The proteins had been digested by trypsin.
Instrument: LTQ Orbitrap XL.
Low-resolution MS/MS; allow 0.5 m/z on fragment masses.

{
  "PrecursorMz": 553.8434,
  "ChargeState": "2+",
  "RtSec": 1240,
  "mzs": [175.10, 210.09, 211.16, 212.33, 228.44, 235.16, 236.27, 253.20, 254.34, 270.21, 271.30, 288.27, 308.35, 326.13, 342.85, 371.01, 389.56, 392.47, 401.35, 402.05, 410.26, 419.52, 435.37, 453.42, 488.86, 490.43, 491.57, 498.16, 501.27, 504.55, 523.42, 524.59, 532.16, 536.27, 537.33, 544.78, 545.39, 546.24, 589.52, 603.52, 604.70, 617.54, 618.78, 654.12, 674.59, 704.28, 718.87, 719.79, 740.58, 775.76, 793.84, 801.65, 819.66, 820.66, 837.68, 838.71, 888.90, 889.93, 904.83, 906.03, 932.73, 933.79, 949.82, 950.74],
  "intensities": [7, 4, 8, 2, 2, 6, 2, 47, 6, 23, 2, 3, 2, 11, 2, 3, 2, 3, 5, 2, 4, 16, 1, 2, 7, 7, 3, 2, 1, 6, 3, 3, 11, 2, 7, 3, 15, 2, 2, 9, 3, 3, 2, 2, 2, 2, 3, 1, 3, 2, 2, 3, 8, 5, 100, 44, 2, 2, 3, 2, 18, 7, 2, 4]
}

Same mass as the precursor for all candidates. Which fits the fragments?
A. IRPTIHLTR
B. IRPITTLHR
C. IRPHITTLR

C. Totals of matched b and y ions: 9 for A, 7 for B and 16 for C.

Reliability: 99%
Interpreted peaks: 288.27: y2, 490.43: y4, 603.52: y5, 740.58: y6, 371.01: y6 2+, 837.68: y7, 419.52: y7 2+, 270.21: b2, 504.55: b4, 617.54: b5, 932.73: b8, 801.65: b7-H2O, 491.57: y4 iso1, 604.70: y5 iso1, 838.71: y7 iso1, 933.79: b8 iso1